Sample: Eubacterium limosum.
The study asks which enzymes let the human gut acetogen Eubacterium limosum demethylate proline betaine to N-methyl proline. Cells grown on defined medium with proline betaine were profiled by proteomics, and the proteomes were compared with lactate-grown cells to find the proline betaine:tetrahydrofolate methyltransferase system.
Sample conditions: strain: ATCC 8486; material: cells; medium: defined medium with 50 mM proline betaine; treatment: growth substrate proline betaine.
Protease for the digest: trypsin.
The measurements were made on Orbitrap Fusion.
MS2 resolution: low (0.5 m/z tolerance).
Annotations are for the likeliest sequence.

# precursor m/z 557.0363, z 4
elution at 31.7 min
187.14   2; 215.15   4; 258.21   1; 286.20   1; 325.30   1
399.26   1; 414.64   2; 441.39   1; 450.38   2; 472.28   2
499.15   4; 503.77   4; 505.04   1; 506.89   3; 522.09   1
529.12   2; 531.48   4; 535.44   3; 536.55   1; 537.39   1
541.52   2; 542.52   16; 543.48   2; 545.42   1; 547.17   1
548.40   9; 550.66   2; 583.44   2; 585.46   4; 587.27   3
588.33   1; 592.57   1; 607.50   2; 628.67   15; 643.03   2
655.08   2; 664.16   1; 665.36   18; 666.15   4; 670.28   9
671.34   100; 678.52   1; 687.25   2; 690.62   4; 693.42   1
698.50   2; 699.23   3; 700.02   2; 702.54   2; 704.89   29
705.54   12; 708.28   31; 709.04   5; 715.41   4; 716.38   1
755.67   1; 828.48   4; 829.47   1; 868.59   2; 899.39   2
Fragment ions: 187.14 is a2, 215.15 is b2, 506.89 is y9(2+), 542.52 is y14(3+), 585.46 is y15(3+), 587.27 is y5, 588.33 is y5+i, 607.50 is b10(2+), 628.67 is y16(3+), 671.34 is y17(3+), 690.62 is b12-H2O(2+), 704.89 is y18(3+), 715.41 is y6, 716.38 is y6+i, 828.48 is y7, 829.47 is y7+i
Leading candidate: LTQEEIRDEVIALQDMGHK
Probability: 0.99
PTMs: none
Monoisotopic mass: 2224.1158 Da
Bond coverage: 9 of 18
Order not shown by the fragments: I6-V10, I11-A12, D15-K19